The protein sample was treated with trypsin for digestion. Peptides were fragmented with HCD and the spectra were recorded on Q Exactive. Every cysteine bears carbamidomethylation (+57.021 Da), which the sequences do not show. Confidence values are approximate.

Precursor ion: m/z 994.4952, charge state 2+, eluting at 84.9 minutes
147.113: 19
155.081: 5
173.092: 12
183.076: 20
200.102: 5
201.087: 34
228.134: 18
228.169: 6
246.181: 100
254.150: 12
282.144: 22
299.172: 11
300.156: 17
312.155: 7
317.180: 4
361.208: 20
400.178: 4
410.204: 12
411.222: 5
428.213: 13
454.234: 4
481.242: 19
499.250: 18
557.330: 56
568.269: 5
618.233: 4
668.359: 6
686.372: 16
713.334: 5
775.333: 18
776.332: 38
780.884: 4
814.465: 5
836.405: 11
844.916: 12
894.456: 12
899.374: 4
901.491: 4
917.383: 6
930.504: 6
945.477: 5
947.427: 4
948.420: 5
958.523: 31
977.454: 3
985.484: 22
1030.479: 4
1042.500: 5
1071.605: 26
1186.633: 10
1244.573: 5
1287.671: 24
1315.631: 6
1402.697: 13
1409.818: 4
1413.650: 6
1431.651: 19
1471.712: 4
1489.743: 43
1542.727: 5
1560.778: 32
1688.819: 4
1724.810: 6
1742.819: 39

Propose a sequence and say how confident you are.
- EAVQASDTDLGSKEPVDVK - 99%

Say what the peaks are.
246.181 (y2), 557.330 (y5), 1489.743 (y14), 1742.819 (b17), 201.087 (b2), 1560.778 (y15), 958.523 (y9), 1071.605 (y10), 1287.671 (y12), 282.144 (b3-18), 985.484 (precursor-18^2), 183.076 (b2-18), 361.208 (y3), 481.242 (b5-18), 1431.651 (b14), 147.113 (y1), 228.134 (internal VQ), 499.250 (b5), 300.156 (b3), 686.372 (y6), 428.213 (b4), 1402.697 (y13), 844.916 (y16^2), 410.204 (b4-18), 894.456 (y17^2), 173.092 (a2), 836.405 (y16-17^2), 299.172 (internal AVQ), 1186.633 (y11), 312.155 (internal PVD), 917.383 (b9), 668.359 (y6-18), 1413.650 (b14-18), 1724.810 (b17-18), 228.169 (y2-18), 814.465 (y7), 200.102 (internal QA), 411.222 (internal PVDV), 568.269 (b6-18), 780.884 (y15^2), 1688.819 (y16), 899.374 (b9-18), 901.491 (y8), 1030.479 (b10), 1471.712 (y14-18)

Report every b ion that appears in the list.
b2, b3, b4, b5, b9, b10, b14 and b17.

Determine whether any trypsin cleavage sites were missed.
1, on the C-terminal side of K13.

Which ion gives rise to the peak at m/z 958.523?
You are looking at y9 at m/z 958.523, which corresponds to the last 9 residues (GSKEPVDVK), charge 1+.

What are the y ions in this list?
y1, y2, y3, y5, y6, y7, y8, y9, y10, y11, y12, y13, y14, y15, y16 and y17.